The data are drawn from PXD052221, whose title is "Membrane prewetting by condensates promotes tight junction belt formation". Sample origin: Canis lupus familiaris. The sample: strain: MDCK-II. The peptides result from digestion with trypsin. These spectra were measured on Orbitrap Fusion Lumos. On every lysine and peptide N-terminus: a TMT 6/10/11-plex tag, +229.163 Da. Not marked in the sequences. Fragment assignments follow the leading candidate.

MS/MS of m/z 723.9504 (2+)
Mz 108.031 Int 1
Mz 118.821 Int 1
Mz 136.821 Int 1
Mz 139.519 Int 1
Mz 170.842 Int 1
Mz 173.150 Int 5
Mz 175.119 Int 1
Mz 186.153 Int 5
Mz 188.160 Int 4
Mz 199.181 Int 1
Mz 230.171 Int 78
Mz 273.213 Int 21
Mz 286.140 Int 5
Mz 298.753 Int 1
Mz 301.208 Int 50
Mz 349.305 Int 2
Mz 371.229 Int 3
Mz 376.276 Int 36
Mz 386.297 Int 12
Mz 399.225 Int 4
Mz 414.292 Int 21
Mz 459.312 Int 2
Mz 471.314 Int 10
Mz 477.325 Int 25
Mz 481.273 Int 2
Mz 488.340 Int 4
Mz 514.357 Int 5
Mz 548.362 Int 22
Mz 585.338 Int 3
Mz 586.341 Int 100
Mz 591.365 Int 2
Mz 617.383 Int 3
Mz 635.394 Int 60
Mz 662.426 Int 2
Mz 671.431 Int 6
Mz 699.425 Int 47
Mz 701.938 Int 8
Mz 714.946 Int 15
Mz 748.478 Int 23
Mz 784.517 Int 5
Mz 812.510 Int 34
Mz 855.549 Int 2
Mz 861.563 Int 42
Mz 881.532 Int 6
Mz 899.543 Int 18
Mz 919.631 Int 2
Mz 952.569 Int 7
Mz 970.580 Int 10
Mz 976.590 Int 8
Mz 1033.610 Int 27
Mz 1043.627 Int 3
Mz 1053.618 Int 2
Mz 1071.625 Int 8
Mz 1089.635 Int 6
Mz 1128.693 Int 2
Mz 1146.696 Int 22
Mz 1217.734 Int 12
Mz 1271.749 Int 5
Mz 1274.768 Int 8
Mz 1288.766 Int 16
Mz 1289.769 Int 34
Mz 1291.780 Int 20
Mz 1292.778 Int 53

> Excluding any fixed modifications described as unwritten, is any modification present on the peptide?
No modifications to list.

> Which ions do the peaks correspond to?
586.341 b4, 230.171 tag ion, 635.394 y4, 301.208 b1, 699.425 b5, 861.563 y6, 376.276 y1, 812.510 b6, 1033.610 y8, 477.325 y2, 748.478 y5, 1146.696 y9, 548.362 y3, 414.292 b2, 273.213 a1, 899.543 b7, 714.946 p-H2O 2+, 386.297 a2, 471.314 b3, 970.580 b8, 1071.625 b9, 976.590 y7, 952.569 b8-H2O, 671.431 a5, 881.532 b7-H2O, 784.517 a6, 286.140 int(LGD), 399.225 int(LGDL), 1043.627 a9, 617.383 y4-H2O, 459.312 y2-H2O, 1053.618 b9-H2O, 1128.693 y9-H2O

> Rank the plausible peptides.
ALGDLISATK [0.99]

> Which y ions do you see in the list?
y1, y2, y3, y4, y5, y6, y7, y8 and y9.

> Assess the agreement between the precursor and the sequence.
The m/z calculates to 723.9502, so the error is +0.2 ppm.

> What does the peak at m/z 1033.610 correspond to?
The signal at m/z 1033.610 is annotated y8: the last 8 residues (GDLISATK), charge 1+.

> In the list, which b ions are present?
b1, b2, b3, b4, b5, b6, b7, b8 and b9.